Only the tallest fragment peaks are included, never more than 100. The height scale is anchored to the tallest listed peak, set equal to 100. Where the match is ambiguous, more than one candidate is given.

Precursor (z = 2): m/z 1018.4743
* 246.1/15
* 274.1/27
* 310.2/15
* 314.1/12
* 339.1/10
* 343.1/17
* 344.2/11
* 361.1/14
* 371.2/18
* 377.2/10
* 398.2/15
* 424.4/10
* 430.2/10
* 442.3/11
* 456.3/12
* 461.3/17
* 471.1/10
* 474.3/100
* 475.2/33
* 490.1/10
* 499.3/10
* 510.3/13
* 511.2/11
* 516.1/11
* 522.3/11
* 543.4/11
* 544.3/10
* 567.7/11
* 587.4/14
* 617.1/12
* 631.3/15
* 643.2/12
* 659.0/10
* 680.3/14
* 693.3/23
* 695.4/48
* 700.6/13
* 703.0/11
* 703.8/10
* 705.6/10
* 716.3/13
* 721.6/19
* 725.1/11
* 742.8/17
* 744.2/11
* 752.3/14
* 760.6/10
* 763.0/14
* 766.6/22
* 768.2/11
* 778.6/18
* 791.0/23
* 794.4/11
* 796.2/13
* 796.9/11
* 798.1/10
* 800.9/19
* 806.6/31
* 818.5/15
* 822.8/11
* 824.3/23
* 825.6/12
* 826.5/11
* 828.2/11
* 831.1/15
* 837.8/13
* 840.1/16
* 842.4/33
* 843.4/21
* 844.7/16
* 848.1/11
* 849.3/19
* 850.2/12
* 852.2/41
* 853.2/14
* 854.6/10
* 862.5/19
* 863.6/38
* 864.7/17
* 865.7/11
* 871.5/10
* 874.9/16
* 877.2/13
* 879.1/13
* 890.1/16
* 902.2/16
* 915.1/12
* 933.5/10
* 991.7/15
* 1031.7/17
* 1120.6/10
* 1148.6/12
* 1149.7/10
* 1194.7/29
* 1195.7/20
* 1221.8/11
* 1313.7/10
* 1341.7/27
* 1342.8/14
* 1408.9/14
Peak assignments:
* 511.2 = y4
* 695.4 = y6
* 842.4 = y7
* 806.6 = b8
* 863.6 = b9
* 1031.7 = b11
* 1194.7 = b12
* 1341.7 = b13
* 778.6 = a8
* 843.4 = y7 isotope
* 864.7 = b9 isotope
* 1195.7 = b12 isotope
* 1342.8 = b13 isotope
Assignment: HGITVNAIGPAYFPSEM[Oxidation]TD (prob. 55%) or another sequence or form (prob. 45%)

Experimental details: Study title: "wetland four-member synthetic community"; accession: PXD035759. Conditions of this sample: organism: Ruminiclostridium cellulolyticum + Desulfovibrio vulgaris + Methanospirillum hungatei + Methanosaeta concilii; strain: H10 + Hildenborough + JF-1 + GP6; material: cells (quad-culture cell pellet); medium: modified VM medium with 10 g/L cellulose. Digestion of the proteins employed trypsin. Fragmentation was carried out by HCD, with LTQ Orbitrap Elite as the instrument. Fragment m/z values are accurate only to about 0.5.